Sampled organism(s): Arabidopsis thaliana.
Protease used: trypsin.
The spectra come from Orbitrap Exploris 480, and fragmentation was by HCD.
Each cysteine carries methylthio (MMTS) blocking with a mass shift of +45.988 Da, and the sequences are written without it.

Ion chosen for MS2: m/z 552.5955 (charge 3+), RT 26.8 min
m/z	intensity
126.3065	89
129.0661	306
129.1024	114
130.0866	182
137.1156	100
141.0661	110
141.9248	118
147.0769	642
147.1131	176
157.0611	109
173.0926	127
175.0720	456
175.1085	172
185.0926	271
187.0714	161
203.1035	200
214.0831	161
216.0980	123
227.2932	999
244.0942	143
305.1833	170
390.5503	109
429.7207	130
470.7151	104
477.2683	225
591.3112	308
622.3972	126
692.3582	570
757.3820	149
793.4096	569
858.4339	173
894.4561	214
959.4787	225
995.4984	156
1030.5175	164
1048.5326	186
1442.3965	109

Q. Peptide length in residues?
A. Peptide length = 18 residues.

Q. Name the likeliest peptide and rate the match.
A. SSGGETAATTTTNTASAK (confidence 99%)

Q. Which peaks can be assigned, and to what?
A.
- y(1)-H2O, 129.10
- y(1)-NH3, 130.09
- a(2), 147.08
- y(1), 147.11
- b(2)-H2O, 157.06
- int TA, 173.09
- b(2), 175.07
- int TT-CO, 175.11
- int TT-H2O, 185.09
- int GE, 187.07
- int TT, 203.10
- b(3)-H2O, 214.08
- int TN, 216.10
- int GGE, 244.09
- y(3), 305.18
- y(5), 477.27
- y(6), 591.31
- y(7), 692.36
- y(8), 793.41
- y(9), 894.46
- y(10), 995.50
- y(11)-H2O, 1048.53

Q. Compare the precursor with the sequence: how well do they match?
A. The m/z should be 552.5955 in theory, so the error is +0.1 ppm.